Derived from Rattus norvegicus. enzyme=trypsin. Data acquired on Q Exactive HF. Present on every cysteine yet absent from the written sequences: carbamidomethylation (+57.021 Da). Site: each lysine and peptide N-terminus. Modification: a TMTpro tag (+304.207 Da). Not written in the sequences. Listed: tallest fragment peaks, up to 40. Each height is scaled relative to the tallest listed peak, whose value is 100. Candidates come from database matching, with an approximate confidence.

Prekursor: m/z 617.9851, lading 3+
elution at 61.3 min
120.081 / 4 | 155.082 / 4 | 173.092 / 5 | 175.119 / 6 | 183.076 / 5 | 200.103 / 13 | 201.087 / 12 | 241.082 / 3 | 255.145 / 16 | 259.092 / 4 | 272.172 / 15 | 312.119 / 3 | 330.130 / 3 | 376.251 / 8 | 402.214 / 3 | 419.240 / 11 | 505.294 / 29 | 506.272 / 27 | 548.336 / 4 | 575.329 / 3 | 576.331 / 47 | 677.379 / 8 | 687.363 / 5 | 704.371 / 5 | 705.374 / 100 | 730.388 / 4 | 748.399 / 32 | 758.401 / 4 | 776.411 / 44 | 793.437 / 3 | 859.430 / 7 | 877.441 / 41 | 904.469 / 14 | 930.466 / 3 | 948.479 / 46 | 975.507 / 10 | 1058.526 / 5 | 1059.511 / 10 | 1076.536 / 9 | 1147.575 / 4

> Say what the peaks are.
y1 at 175.119 | y2 at 272.172 | y3 at 419.240 | y4 at 506.272 | y6 at 748.399 | y7 at 877.441 | y8 at 948.479 | y9 at 1076.536 | y10 at 1147.575 | b1 at 376.251 | b2 at 505.294 | b3 at 576.331 | b4 at 705.374 | b5 at 776.411 | b6 at 904.469 | b7 at 975.507 | y2-NH3 at 255.145 | y3-NH3 at 402.214 | y6-H2O at 730.388 | y7-H2O at 859.430 | y8-H2O at 930.466 | y9-H2O at 1058.526 | y9-NH3 at 1059.511 | b4-H2O at 687.363 | b5-H2O at 758.401 | a3 at 548.336 | a4 at 677.379 | int EA-CO at 173.092 | int EA-H2O at 183.076 | int AQ at 200.103 | int EA at 201.087 | int EE-H2O at 241.082 | int EE at 259.092 | int EAE-H2O at 312.119 | int EAE at 330.130 | F immonium at 120.081

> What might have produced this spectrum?
AEAEAQAEELSFPR - 99%

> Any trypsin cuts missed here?
Missed sites: 0.